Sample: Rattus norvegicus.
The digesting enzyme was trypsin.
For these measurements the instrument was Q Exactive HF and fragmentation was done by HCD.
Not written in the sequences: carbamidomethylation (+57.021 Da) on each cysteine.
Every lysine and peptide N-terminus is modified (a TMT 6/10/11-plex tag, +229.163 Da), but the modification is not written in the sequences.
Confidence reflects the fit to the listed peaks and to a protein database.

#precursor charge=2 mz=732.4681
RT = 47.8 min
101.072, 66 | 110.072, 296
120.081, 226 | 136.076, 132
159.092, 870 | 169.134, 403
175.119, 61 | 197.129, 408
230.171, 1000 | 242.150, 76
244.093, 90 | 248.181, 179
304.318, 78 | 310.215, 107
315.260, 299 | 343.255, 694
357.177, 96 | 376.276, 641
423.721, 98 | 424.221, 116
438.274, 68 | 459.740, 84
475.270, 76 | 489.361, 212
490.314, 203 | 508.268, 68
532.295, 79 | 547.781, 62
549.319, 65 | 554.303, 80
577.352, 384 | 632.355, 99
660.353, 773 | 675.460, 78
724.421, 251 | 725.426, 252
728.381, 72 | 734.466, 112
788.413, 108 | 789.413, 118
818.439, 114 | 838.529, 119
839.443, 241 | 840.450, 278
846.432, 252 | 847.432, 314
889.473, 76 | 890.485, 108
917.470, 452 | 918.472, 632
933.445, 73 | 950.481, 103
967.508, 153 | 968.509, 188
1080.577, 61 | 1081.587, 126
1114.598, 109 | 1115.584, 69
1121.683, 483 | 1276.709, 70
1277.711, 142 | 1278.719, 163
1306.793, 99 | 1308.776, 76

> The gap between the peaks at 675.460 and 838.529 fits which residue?
The gap comes to 163.069. The residue that fits is tyrosine (Y), residue mass 163.063.

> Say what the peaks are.
376.276 is y1 +K; 489.361 is y2 +I; 675.460 is y4 +SV; 838.529 is y5 +Y; 1121.683 is y8 +PSV; 343.255 is b1 +L; 315.260 is a1; 136.076 is Y immonium; 230.171 is intact tag

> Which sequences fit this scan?
1) LPSVYSVIK	0.99
Another precursor seems to contribute: SGTGQWAPVLQDFSNK/3 at m/z 731.73, with 475.270 is b3; 532.295 is b4; 577.352 is y3; 660.353 is b5; 724.421 is y4; 839.443 is y5; 846.432 is b6; 917.470 is b7; 967.508 is y6; 1276.709 is y9